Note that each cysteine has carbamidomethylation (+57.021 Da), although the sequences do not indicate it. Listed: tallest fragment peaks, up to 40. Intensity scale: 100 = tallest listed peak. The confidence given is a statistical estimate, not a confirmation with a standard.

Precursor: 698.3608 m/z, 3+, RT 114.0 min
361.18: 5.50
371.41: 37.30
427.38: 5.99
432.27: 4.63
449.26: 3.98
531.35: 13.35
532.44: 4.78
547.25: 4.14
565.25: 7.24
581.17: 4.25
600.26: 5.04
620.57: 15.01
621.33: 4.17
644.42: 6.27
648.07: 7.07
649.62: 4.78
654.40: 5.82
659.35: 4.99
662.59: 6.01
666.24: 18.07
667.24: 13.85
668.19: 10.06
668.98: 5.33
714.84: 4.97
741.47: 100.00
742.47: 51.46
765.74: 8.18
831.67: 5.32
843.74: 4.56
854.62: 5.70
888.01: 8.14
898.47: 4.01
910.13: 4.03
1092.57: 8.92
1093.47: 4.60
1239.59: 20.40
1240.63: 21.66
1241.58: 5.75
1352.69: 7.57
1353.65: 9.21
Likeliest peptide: YSQDATPITDFIPIVAWR, very strong
Molecular formula: C98H145N23O28
Monoisotopic mass: 2092.0629 Da
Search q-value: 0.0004
Taxon: Mesomycoplasma hyopneumoniae
Precursor neutral mass: 2092.061 Da
Residues the ladder does not order: Y1-A5, T6-D10, A16-R18
Annotation: 432.27 -> y3; 531.35 -> y4; 644.42 -> y5; 741.47 -> y6; 371.41 -> y6(2+); 854.62 -> y7; 565.25 -> b5; 1092.57 -> b10; 1239.59 -> b11; 620.57 -> b11(2+); 1352.69 -> b12; 831.67 -> b15(2+); 666.24 -> b6 or y11(2+); 532.44 -> y4 isotope; 742.47 -> y6 isotope; 1093.47 -> b10 isotope

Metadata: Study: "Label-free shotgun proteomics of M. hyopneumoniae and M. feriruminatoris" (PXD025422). Species in the dataset: Mesomycoplasma hyopneumoniae 232 and Mycoplasma feriruminatoris. Conditions of this sample: strain: 232; material: cells; medium: Hayflick medium without glucose with 0.5% sodium pyruvate; time: 48 h growth. The proteins were cleaved with trypsin. Mass spectrometer LTQ Orbitrap Velos, fragmentation CID. The fragment scans are low resolution (about ±0.5 m/z).